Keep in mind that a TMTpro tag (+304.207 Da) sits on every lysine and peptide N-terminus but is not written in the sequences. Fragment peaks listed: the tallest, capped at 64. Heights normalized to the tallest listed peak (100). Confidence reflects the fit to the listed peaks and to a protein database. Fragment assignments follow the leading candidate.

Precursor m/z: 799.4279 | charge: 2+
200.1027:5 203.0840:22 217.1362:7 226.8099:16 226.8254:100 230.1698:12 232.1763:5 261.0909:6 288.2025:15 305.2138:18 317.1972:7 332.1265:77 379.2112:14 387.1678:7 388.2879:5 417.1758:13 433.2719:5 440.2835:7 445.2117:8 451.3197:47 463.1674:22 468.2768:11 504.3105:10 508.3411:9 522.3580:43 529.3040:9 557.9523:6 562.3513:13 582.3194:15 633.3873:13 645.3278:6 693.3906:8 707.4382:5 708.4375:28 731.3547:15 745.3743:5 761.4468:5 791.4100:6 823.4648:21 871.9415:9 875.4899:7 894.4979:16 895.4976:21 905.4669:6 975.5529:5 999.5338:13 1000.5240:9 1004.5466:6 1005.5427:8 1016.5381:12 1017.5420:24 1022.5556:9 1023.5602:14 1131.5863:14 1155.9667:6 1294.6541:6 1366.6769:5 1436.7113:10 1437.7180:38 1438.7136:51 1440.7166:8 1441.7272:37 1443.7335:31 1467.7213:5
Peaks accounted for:
- y2, 288.2025
- whole tag, 305.2138
- a1, 440.2835
- b1, 468.2768
- b2, 582.3194
- y5, 693.3906
- b5, 905.4669
- y8, 1016.5381
Best candidate: YNPPEYIELR - 90%
Calculated monoisotopic mass: 1596.8472 Da
Error: -3.8 ppm
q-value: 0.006
Protein match: Outer membrane lipoprotein BamD-like domain-containing protein (Bd0006, Q6MRR6)
Residues: 237-246
Neutral mass: 1596.841 Da

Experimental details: Sample organism: Bdellovibrio bacteriovorus HD100. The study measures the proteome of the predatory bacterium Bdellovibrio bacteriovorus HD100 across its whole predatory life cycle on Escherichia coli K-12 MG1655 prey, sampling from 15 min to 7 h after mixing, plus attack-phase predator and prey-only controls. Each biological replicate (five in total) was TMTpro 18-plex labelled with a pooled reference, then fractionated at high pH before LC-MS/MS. Experimental condition: strain: HD100 and K-12 MG1655; material: cell pellet; genotype: wild type; medium: Ca/HEPES buffer. Protein cleavage by trypsin. The experiment used Orbitrap Fusion Lumos as its mass spectrometer.